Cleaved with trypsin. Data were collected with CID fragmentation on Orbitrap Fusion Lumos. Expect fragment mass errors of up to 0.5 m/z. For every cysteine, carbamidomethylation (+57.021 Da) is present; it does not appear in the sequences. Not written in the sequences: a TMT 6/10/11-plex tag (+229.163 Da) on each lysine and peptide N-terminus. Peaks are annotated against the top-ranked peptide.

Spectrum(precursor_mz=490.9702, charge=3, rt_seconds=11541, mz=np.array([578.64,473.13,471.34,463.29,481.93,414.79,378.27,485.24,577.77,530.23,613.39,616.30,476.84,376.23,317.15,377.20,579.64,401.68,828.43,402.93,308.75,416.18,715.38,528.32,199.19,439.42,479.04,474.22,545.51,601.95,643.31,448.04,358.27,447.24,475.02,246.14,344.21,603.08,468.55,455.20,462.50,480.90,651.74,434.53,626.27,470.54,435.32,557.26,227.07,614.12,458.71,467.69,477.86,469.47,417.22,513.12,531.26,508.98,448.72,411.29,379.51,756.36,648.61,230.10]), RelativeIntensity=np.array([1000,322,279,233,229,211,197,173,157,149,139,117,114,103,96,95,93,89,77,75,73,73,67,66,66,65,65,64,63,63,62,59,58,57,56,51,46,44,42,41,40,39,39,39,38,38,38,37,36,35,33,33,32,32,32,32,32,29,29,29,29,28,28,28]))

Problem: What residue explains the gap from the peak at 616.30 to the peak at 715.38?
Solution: A difference of 99.08 is observed; it matches valine (V), residue mass 99.07.

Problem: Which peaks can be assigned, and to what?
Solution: 246.14: y2, 317.15: y3, 416.18: y4, 530.23: y5, 643.31: y6, 756.36: y7, 476.84: y9²⁺, 616.30: b4, 715.38: b5, 828.43: b6, 414.79: b6²⁺, 471.34: b7²⁺, 577.77: b9²⁺, 613.39: b10²⁺, 485.24: precursor-H2O³⁺, 531.26: y5 isotope

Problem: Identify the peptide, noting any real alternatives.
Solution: AFAPVLLNVAAR, almost certain, 99%